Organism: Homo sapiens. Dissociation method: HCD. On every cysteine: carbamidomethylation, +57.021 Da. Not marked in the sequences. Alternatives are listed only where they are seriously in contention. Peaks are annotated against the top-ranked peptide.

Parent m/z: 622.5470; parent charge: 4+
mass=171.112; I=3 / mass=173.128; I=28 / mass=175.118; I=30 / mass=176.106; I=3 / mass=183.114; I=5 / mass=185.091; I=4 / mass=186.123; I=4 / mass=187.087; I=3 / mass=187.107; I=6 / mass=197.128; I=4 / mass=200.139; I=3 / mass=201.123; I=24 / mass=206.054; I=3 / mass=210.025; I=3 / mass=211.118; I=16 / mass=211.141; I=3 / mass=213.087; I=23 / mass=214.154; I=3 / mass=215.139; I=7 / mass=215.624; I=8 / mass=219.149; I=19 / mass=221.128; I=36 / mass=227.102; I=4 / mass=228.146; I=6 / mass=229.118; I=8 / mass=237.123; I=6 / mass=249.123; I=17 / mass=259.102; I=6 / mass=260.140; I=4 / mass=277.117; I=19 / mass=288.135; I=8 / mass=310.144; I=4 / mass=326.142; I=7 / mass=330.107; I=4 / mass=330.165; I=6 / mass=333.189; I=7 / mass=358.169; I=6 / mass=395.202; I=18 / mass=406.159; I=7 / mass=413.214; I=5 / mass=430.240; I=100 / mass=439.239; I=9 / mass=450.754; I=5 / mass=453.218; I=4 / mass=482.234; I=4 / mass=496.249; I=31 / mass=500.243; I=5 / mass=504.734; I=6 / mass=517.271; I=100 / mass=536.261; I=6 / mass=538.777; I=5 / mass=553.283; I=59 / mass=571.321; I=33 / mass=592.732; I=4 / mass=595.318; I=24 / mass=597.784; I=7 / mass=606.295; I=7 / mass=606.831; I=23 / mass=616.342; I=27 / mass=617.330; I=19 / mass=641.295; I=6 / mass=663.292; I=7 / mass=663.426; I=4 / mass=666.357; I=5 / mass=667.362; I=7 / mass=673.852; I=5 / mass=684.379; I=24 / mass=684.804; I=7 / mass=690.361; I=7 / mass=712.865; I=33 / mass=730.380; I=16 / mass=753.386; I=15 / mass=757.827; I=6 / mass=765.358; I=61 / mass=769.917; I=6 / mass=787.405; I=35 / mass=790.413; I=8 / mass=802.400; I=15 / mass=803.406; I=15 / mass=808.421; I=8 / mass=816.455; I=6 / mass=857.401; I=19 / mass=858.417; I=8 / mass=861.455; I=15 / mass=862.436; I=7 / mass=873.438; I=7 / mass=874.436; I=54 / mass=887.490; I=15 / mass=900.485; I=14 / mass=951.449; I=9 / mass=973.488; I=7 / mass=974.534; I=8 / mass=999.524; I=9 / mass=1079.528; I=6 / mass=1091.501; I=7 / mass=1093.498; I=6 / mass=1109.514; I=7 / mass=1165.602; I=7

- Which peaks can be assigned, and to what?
  * 430.240 = y(4)
* 517.271 = y(5)
* 765.358 = b(7)
* 553.283 = b(5)
* 874.436 = y(9)
* 221.128 = internal TF-CO
* 787.405 = y(8)
* 175.118 = y(1)
* 616.342 = y(6)
* 201.123 = internal EV-CO
* 213.087 = internal PD
* 277.117 = internal FE
* 857.401 = y(9)-NH3
* 249.123 = internal TF
* 211.118 = b(2)-NH3
* 730.380 = y(7)
* 951.449 = b(8)
* 439.239 = b(4)
* 215.624 = y(4)++
* 229.118 = internal EV
* 684.804 = b(12)-NH3++
* 326.142 = internal PNN
* 333.189 = y(3)
* 1091.501 = b(10)-H2O
* 973.488 = y(10)
* 406.159 = internal FEE
* 1109.514 = b(10)
* 187.107 = internal VS
* 358.169 = internal VSGN
* 228.146 = b(2)
* 259.102 = internal SGN
* 536.261 = b(5)-NH3
* 504.734 = b(9)++
* 757.827 = b(13)++
* 413.214 = y(4)-NH3
* 500.243 = y(5)-NH3
* 185.091 = internal SP

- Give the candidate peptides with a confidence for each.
  ARPNNPDWGTFEEVSGNVSPGTR
Chance of being right: 99%
Alternatives: none in contention

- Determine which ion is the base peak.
  At m/z 430.240: y(4), corresponding to the last 4 residues (PGTR), charge 1+.

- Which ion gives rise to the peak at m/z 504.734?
  The signal at m/z 504.734 corresponds to b(9)++, namely the first 9 residues (ARPNNPDWG), charge 2+.